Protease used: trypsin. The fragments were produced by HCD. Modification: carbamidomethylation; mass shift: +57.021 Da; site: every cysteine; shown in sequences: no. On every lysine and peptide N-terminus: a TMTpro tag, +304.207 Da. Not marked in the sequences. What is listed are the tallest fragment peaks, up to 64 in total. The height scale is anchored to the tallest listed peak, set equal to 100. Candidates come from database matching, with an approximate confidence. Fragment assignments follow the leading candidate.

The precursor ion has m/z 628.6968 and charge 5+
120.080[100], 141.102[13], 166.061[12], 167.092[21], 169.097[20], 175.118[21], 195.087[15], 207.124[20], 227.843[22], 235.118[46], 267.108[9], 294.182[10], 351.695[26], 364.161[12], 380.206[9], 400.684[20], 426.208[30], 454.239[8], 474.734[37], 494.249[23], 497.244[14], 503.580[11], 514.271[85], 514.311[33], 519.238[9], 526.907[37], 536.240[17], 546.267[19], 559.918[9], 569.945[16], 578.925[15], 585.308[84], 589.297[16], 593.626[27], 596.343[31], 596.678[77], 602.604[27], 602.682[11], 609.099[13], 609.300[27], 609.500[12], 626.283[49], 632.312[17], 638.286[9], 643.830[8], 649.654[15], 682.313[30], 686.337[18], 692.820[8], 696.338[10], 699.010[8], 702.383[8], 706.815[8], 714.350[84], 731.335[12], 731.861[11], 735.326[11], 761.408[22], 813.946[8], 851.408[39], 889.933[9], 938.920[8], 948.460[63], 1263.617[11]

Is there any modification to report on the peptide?
Yes. On the peptide: phosphorylation on S3.

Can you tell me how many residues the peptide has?
It has 29 residues.

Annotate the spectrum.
{"immonium F": 120.08, "int AP-CO": 141.10, "int GH-CO": 167.09, "int AP": 169.10, "y1": 175.12, "int GH": 195.09, "int PH-CO": 207.12, "int PH": 235.12, "int HE": 267.11, "b3-H3PO4^2+": 294.18, "b4-H3PO4^2+": 351.70, "int PHE": 364.16, "b5-H3PO4^2+": 380.21, "b4^2+": 400.68, "y9^2+": 426.21, "y10^2+": 474.73, "y6-NH3": 497.24, "y6": 514.27, "b7-H2O^2+": 519.24, "b12^3+": 536.24, "b13^3+": 559.92, "b14^3+": 578.93, "y7": 585.31, "b9-H3PO4^2+": 589.30, "b15^3+": 602.60, "precursor-H3PO4^5+": 609.10, "precursor-H3PO4^5+ M+1": 609.30, "precursor-H3PO4^5+ M+2": 609.50, "b16^3+": 626.28, "y13^2+": 632.31, "b9^2+": 638.29, "b18^3+": 682.31, "b11-H3PO4^2+": 686.34, "y8-H2O": 696.34, "b4-H3PO4": 702.38, "b10^2+": 706.82, "y8": 714.35, "b19^3+": 731.34, "y16^2+": 731.86, "b11^2+": 735.33, "y9": 851.41, "b16-H3PO4^2+": 889.93, "b16^2+": 938.92, "y10": 948.46, "y13": 1263.62}

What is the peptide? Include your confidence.
RGS(ph)DGPTYGHGHAGAAPAFPHEAPGGGAR
Probability correct: 99%

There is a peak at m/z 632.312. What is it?
The peak at m/z 632.312 is y13^2+: the last 13 residues (PAFPHEAPGGGAR), charge 2+.

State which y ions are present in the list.
y1, y6, y7, y8, y9, y10, y13 and y16.